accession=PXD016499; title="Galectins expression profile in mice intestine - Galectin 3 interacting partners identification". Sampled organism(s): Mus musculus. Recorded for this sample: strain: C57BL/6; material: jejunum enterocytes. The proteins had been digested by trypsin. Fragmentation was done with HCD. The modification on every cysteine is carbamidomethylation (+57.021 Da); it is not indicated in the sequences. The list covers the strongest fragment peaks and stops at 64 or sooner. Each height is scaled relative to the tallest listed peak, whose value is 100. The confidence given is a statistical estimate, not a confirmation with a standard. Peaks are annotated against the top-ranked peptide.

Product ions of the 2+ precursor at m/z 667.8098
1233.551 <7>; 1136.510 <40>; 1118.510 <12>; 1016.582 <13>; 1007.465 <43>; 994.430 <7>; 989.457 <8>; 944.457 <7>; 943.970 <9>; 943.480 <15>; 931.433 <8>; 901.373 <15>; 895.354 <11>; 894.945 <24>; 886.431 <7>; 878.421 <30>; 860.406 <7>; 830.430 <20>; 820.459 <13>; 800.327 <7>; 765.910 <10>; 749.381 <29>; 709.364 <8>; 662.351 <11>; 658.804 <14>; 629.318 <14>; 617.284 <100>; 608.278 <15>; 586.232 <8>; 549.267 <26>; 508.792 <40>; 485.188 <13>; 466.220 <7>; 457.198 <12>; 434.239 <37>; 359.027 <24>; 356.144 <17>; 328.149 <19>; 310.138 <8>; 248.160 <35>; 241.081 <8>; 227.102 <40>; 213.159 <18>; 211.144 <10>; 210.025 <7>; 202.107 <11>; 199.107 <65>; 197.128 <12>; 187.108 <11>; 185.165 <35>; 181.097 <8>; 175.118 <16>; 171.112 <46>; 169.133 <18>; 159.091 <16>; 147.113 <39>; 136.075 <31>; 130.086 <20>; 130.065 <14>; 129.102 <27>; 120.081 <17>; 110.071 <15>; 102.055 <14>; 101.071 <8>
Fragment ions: 102.06 -> Imm-E; 129.10 -> y1-H2O; 130.09 -> y1-NH3; 147.11 -> y1; 159.09 -> Imm-W; 171.11 -> a2; 181.10 -> b2-H2O; 199.11 -> b2; 227.10 -> int(PE); 248.16 -> y2; 310.14 -> b3-H2O; 328.15 -> b3; 356.14 -> int(PEE); 434.24 -> y3; 485.19 -> int(PEEE); 549.27 -> y4; 586.23 -> b5; 608.28 -> y10-H2O 2+; 617.28 -> y10 2+; 658.80 -> prec-H2O 2+; 662.35 -> y5; 749.38 -> y6; 860.41 -> y7-H2O; 878.42 -> y7; 901.37 -> b8; 989.46 -> y8-H2O; 1007.47 -> y8; 1136.51 -> y9; 1233.55 -> y10
Peptide: TPEEESIDWTK
How sure: 99%
Close rivals: none close
Mods: none; Calculated monoisotopic mass: 1333.6038 Da; Error: +1.0 ppm; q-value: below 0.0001